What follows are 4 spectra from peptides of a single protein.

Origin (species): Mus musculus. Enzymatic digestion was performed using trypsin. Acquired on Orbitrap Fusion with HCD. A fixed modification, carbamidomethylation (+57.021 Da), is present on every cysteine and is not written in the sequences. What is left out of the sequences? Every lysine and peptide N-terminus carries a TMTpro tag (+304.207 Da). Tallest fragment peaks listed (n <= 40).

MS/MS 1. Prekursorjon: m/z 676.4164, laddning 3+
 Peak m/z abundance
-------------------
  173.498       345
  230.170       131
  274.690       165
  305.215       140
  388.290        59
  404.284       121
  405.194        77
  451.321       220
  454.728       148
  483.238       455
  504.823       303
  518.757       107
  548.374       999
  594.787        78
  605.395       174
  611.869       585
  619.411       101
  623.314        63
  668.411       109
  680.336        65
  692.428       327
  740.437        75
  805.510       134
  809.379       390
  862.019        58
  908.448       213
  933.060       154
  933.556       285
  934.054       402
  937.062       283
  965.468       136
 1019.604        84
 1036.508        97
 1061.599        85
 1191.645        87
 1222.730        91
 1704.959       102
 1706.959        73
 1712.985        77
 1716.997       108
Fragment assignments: 451.321 y1+ | 548.374 y2+ | 274.690 y2++ | 605.395 y3+ | 692.428 y4+ | 805.510 y5+ | 1019.604 y7+ | 404.284 b1+ | 504.823 b4++ | 1222.730 b6+ | 611.869 b6++ | 668.411 b7++ | 740.437 b9++ | 305.215 intact tag
Match: VKGDVDISGPK, secure, 99%
Probably mixed in: CTGGEVGATSALAPK (3+, m/z 676.38): 619.411 y3+ | 623.314 b3+ | 680.336 b4+ | 809.379 b5+ | 908.448 b6+ | 965.468 b7+ | 1036.508 b8+

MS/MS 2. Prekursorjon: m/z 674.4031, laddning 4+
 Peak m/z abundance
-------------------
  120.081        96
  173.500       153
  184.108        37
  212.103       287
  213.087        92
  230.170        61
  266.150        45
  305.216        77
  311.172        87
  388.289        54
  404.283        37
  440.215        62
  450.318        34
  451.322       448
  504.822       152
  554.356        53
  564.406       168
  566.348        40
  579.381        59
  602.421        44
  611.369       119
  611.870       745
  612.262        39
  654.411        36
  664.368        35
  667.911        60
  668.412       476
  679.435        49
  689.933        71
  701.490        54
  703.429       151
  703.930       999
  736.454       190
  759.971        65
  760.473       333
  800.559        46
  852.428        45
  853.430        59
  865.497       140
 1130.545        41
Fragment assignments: 451.322 y1+ | 564.406 y2+ | 679.435 y3+ | 736.454 y4+ | 865.497 y5+ | 404.283 b1+ | 504.822 b4++ | 554.356 b5++ | 611.870 b6++ | 668.412 b7++ | 703.930 b8++ | 760.473 b9++ | 184.108 PN-CO internal | 212.103 PN internal | 311.172 PNV internal | 440.215 PNVE internal | 612.262 PNVEGD internal | 305.216 intact tag
Match: VKGDVDLALPNVEGDLK, secure, 99%

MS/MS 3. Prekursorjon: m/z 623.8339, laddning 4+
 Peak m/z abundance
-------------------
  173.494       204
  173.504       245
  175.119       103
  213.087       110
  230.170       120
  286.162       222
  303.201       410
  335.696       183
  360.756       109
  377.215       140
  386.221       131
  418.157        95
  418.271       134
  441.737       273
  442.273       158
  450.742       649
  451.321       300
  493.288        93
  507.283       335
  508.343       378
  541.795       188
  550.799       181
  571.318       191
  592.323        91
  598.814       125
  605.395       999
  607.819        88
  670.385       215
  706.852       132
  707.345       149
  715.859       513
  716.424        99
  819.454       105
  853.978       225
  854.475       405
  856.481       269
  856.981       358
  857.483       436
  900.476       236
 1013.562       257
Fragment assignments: 451.321 y1+ | 508.343 y2+ | 605.395 y3+ | 303.201 y3++ | 442.273 b1+ | 571.318 b2+ | 286.162 b2++ | 670.385 b3+ | 335.696 b3++ | 386.221 b4++ | 900.476 b5+ | 450.742 b5++ | 1013.562 b6+ | 507.283 b6++ | 550.799 b7++ | 607.819 b8++ | 715.859 b10++ | 716.424 y4-NH3+ | 377.215 b4-H2O++ | 441.737 b5-H2O++ | 541.795 b7-H2O++ | 598.814 b8-H2O++ | 706.852 b10-H2O++ | 707.345 b10-NH3++ | 418.157 SNTD internal
Match: HEVTEISNTDVETQPGK, secure, 99%

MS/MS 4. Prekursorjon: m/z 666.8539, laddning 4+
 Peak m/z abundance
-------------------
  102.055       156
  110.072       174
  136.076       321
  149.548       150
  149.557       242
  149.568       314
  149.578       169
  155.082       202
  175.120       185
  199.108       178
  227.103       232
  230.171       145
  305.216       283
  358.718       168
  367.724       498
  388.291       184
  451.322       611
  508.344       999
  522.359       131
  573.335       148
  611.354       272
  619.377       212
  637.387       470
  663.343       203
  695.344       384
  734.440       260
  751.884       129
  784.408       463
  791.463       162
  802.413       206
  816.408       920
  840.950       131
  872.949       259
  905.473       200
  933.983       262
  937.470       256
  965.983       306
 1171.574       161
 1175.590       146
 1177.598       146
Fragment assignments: 451.322 y1+ | 508.344 y2+ | 637.387 y3+ | 734.440 y4+ | 367.724 y4++ | 791.463 y5+ | 573.335 b3+ | 1177.598 b8+ | 695.344 b10++ | 751.884 b11++ | 816.408 b12++ | 872.949 b13++ | 937.470 b14++ | 965.983 b15++ | 619.377 y3-H2O+ | 358.718 y4-H2O++ | 155.082 GP internal | 199.108 PE-CO internal | 227.103 PE internal | 102.055 imm(E) | 305.216 intact tag
Match: GPNVDM[+15.9949]SRPDIEIEGPEGK, secure, 99%

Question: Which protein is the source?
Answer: AHNAK nucleoprotein (Ahnak, E9Q616).